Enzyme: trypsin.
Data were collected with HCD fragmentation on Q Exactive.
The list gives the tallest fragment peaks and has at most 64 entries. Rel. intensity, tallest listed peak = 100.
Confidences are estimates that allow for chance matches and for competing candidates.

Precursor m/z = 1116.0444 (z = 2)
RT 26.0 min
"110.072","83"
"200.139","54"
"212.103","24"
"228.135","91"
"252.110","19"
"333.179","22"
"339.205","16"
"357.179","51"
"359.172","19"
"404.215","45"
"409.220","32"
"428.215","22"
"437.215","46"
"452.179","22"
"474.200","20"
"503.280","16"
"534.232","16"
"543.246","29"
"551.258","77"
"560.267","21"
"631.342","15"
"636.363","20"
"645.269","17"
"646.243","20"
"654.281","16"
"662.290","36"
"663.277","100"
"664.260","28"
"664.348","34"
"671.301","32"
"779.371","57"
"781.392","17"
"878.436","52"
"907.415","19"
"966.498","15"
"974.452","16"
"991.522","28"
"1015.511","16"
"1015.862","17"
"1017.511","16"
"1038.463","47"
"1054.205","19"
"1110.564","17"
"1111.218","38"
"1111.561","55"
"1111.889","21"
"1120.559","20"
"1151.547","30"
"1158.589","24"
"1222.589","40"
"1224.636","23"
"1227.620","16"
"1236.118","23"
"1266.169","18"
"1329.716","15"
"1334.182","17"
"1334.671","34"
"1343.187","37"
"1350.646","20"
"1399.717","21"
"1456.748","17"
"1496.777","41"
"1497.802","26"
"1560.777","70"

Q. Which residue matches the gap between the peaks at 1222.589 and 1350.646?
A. The spacing of 128.057 matches glutamine (Q), whose residue mass is 128.059.

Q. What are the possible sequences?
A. NLEADQPLQAIMEM(ox)GAVAADK, 0.95

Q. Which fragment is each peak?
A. 200.139 = a2 | 228.135 = b2 | 333.179 = y3 | 339.205 = QPL internal | 357.179 = b3 | 404.215 = y4 | 428.215 = b4 | 503.280 = y5 | 543.246 = b5 | 631.342 = y7 | 654.281 = b6-NH3 | 671.301 = b6 | 907.415 = y9 | 1038.463 = y10 | 1151.547 = y11 | 1158.589 = y12-CH4SO | 1222.589 = y12 | 1350.646 = y13 | 1496.777 = y15-CH4SO | 1560.777 = y15